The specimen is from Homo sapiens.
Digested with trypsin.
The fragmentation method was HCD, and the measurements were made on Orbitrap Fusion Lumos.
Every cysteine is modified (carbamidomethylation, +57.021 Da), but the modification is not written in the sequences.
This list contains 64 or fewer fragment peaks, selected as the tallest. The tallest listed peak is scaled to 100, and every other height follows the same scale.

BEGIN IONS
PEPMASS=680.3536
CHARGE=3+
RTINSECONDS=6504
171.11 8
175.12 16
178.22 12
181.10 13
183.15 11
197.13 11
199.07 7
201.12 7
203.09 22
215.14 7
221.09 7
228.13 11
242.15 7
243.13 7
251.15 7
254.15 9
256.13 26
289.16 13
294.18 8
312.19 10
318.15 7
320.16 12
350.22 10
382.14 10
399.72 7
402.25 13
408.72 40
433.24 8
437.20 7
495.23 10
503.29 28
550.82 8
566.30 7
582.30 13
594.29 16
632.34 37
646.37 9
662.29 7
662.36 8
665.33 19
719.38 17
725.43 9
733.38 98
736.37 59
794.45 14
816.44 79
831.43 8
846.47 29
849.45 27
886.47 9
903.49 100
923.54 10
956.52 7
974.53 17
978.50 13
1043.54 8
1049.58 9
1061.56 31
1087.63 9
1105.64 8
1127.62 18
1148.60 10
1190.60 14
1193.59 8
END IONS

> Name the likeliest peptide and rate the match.
FSM[+15.9949]LVAAIQ[+0.9840]SAGLTETLNR
Confidence: confident, 99%

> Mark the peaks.
175.12 [y1]; 289.16 [y2]; 402.25 [y3]; 503.29 [y4]; 632.34 [y5]; 733.38 [y6]; 846.47 [y7]; 903.49 [y8]; 974.53 [y9]; 1061.56 [y10]; 1190.60 [y11]; 382.14 [b3]; 495.23 [b4]; 594.29 [b5]; 665.33 [b6]; 736.37 [b7]; 849.45 [b8]; 978.50 [b9]; 1193.59 [b12]; 956.52 [y9-H2O]; 1043.54 [y10-H2O]; 318.15 [b3-CH4SO]; 566.30 [a5]; 171.11 [internal-VA]; 197.13 [internal-LT-H2O]; 215.14 [internal-LT]; 228.13 [internal-LN]; 242.15 [internal-VAA]; 243.13 [internal-IQ[+0.9840]]

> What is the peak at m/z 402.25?
The peak at m/z 402.25 belongs to y3, i.e. the last 3 residues (LNR), charge 1+.